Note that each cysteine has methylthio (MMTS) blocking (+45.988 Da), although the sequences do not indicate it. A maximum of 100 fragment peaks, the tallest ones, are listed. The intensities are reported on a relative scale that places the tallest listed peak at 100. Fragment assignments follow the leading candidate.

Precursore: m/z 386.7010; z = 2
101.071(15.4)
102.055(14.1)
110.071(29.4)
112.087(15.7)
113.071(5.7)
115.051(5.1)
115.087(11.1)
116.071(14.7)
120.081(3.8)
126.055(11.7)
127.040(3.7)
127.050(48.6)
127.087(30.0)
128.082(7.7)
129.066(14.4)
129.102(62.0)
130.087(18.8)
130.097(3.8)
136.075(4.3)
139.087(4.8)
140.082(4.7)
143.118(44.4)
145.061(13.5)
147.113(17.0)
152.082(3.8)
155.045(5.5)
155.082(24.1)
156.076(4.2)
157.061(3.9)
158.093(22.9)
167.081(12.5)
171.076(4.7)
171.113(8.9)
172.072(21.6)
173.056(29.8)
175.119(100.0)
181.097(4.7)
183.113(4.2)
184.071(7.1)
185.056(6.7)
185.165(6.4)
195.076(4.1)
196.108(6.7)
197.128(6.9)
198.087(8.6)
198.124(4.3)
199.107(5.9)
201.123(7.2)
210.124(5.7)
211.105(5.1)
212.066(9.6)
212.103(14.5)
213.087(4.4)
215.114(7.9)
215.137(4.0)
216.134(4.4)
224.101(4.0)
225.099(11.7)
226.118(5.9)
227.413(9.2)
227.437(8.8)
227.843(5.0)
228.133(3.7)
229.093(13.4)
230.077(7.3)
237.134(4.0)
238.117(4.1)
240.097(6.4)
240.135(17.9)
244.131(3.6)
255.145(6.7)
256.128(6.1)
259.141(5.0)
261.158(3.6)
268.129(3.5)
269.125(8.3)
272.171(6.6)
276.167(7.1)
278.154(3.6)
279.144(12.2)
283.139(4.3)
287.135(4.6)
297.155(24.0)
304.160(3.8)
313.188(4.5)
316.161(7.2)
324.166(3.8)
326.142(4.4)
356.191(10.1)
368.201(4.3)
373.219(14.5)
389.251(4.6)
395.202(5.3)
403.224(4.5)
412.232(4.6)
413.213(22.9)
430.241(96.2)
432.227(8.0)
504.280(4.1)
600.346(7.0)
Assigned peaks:
175.119	y1
430.241	y4
173.056	b2
413.213	y4-NH3
158.093	y1-NH3
112.087	imm(R-NH3)
373.219	y3
145.061	a2
356.191	y3-NH3
212.066	b3-H2O
230.077	b3
276.167	y2
600.346	y6
256.128	int GPT
155.045	b2-H2O
259.141	y2-NH3
412.232	y4-H2O
238.117	int GPT-H2O
228.133	int GIG
Proposed sequence: GDGIGPTR (99%)
Formula: C31H53N11O12 | Theoretical neutral mass: 771.3875 Da | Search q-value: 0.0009 | From protein: Protein PRRC2A (PRRC2A, P48634) | Position in protein: 620-627 | Taxon: Homo sapiens

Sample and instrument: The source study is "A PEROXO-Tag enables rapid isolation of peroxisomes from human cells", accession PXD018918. The biological source of the sample is Homo sapiens. Sample conditions: strain: HEK293T; material: whole-cell lysate; extract: none (whole-cell digest); pool: Control-PEROXO and HA-PEROXO cells combined, high pH fractionated. The protein sample was treated with trypsin for digestion. Source instrument: Q Exactive HF-X.